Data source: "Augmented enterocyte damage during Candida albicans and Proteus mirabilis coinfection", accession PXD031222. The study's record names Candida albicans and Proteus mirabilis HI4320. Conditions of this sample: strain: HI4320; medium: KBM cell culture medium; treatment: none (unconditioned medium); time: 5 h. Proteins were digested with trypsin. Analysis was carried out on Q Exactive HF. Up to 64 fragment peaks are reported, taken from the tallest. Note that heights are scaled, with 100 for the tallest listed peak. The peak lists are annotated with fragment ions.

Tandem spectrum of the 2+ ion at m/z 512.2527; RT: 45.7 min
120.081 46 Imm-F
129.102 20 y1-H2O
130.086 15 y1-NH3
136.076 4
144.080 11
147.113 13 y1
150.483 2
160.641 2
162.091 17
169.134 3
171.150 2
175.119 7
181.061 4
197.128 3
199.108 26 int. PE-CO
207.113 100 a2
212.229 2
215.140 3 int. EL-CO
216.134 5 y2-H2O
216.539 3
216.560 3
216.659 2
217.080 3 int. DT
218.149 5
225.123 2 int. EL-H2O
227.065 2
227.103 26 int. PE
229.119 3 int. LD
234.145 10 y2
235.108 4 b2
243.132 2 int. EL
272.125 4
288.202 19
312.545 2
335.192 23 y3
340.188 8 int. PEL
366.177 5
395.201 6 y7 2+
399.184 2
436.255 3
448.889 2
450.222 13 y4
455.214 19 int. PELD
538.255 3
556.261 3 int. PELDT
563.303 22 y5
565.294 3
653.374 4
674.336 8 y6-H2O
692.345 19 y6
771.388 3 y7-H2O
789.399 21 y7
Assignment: SFPELDTSK [99%]
Modifications: none | Molecular formula: C45H70N10O17 | Error: -1.2 ppm | Matched intensity: 79% | Backbone bonds with an ion: 7 of 8 | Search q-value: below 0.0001 | Source protein: 2-dehydro-3-deoxyphosphooctonate aldolase (kdsA, B4EVS0) | Species: Proteus mirabilis | Observed mass: 1022.491 Da | Stretches of unproven order: S1-F2